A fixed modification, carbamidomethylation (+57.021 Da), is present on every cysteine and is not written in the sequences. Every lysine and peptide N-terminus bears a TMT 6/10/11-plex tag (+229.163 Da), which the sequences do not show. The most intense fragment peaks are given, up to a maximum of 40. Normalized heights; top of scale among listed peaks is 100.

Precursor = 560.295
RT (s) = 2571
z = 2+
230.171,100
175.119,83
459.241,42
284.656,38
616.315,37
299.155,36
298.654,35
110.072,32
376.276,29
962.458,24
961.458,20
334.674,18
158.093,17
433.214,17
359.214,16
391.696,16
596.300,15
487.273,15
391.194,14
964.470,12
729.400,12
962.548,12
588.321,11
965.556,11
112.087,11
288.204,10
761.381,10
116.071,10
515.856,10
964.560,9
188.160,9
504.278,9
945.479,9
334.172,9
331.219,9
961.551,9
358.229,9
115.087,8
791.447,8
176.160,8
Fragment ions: 112.09 -> imm R-NH3, 158.09 -> y1-NH3, 175.12 -> y1, 230.17 -> whole tag, 331.22 -> a1, 359.21 -> b1, 391.19 -> y3, 487.27 -> b2, 504.28 -> y4, 588.32 -> a3, 616.32 -> b3, 729.40 -> b4, 761.38 -> y6, 945.48 -> b6
Candidate sequences:
1. EQELTDR	0.95
Monoisotopic mass: 1118.5771 Da
Backbone bonds with an ion: 5 of 6
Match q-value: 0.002
Taxon: Saccharomyces cerevisiae
Observed mass: 1118.575 Da

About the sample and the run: Biological source: Saccharomyces cerevisiae. Conditions of this sample: strain: BY4743 (diploid); material: isolated nuclei. Digested with trypsin. The mass spectrometer was Q Exactive.